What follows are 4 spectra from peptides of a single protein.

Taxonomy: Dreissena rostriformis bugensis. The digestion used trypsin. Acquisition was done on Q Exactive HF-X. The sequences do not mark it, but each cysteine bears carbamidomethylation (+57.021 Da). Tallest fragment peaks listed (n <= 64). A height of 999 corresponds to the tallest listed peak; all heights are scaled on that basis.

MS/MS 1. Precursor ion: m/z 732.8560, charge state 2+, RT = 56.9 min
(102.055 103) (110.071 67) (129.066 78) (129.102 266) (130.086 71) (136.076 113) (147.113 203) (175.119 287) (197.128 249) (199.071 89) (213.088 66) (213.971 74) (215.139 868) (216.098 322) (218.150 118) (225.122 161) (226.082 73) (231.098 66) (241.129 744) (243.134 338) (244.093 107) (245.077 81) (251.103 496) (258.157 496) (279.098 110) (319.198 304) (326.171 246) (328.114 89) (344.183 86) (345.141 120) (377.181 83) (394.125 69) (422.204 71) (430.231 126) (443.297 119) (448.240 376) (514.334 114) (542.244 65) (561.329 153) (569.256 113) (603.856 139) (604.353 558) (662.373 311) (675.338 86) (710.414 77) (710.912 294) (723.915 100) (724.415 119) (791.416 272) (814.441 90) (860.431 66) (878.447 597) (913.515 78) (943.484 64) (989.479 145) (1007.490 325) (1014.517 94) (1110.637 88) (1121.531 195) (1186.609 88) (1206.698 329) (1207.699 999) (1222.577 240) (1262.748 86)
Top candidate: ELTNESETIETAK
Chance of being right: 99%
Fragment ions: {"y1": 147.113, "y2": 218.150, "y3": 319.198, "y4": 448.240, "y5": 561.329, "y6": 662.373, "y7": 791.416, "y8": 878.447, "y9": 1007.490, "y10": 1121.531, "y11": 1222.577, "b2": 243.134, "b3": 344.183, "y1-H2O": 129.102, "y1-NH3": 130.086, "y4-H2O": 430.231, "y8-H2O": 860.431, "y9-H2O": 989.479, "b2-H2O": 225.122, "b3-H2O": 326.171, "b5-H2O": 569.256, "a1": 102.055, "a2": 215.139, "internal-ET-H2O": 213.088, "internal-TN": 216.098, "internal-NE-H2O": 226.082, "internal-ET": 231.098, "internal-NE": 244.093, "internal-TNE": 345.141}

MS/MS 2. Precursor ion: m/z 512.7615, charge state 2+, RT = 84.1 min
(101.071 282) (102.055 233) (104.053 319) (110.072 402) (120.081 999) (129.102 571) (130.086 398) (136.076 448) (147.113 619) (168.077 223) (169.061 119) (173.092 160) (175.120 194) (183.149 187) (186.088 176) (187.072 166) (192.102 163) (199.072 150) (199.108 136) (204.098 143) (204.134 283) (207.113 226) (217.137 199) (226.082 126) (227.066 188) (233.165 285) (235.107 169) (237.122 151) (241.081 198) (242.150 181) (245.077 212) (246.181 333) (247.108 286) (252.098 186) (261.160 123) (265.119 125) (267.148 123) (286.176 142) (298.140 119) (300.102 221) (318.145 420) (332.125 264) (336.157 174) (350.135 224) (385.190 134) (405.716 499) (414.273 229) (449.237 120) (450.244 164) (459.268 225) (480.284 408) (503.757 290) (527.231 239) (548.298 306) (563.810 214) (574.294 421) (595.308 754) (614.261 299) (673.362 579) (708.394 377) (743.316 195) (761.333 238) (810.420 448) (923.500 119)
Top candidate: QGMIDSFVK
Chance of being right: 99%
Fragment ions: {"y1": 147.113, "y2": 246.181, "y4": 480.284, "y5": 595.308, "y6": 708.394, "b2": 186.088, "y1-H2O": 129.102, "y1-NH3": 130.086, "b2-H2O": 168.077, "b2-NH3": 169.061, "b3-NH3": 300.102, "b5-H2O": 527.231, "b6-H2O": 614.261, "b7-H2O": 761.333, "a1": 101.071, "precursor-H2O++": 503.757, "internal-DSF-H2O": 332.125, "internal-DSF": 350.135, "Imm-M": 104.053, "Imm-F": 120.081}

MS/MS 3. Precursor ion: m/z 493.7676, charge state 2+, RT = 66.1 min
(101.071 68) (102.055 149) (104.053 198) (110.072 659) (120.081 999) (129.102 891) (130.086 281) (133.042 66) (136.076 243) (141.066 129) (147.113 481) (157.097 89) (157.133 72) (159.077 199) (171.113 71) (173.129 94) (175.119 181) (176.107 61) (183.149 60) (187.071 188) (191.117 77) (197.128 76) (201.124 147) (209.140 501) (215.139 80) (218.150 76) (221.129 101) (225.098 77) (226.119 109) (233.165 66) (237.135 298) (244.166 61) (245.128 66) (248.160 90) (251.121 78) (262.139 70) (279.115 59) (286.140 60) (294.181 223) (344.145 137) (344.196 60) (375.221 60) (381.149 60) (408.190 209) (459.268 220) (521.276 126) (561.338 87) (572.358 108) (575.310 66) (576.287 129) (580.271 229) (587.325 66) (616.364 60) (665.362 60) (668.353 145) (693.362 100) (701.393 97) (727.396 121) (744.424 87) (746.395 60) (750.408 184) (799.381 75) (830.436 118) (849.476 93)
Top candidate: HVVEDLFK
Chance of being right: 99%
Fragment ions: {"y1": 147.113, "y2": 294.181, "y6": 750.408, "y7": 849.476, "b2": 237.135, "b5": 580.271, "b6": 693.362, "y1-H2O": 129.102, "y1-NH3": 130.086, "a2": 209.140, "a6": 665.362, "internal-VED": 344.145, "Imm-E": 102.055, "Imm-H": 110.072, "Imm-F": 120.081}

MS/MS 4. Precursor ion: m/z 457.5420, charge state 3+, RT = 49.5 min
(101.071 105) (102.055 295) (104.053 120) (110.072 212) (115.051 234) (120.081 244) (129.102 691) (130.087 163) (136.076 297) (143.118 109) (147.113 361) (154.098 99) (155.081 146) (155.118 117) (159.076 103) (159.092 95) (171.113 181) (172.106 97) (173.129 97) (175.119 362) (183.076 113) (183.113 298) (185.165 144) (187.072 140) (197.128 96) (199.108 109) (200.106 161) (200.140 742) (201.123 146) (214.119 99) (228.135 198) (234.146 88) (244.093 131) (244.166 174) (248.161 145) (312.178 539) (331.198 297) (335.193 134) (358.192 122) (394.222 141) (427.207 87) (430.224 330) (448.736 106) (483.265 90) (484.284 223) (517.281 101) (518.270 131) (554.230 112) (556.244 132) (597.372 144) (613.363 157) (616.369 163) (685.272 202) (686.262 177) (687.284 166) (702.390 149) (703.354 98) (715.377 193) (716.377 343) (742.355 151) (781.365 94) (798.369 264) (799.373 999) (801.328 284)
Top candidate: GGEVNLNMEDHR
Chance of being right: 99%
Fragment ions: {"y1": 175.119, "y2": 312.178, "y3": 427.207, "y4": 556.244, "y5": 687.284, "y6": 801.328, "b2": 115.051, "b3": 244.093, "Imm-E": 102.055, "Imm-M": 104.053, "Imm-H": 110.072}

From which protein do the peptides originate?
Uncharacterized protein (DPMN_011343, A0A9D4S2E2, Dreissena polymorpha).

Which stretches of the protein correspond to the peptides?
QGMIDSFVK (5-13), HVVEDLFK (160-167), GGEVNLNMEDHR (268-279), ELTNESETIETAK (385-397).

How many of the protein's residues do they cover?
42 of 408 amino acid residues (10%).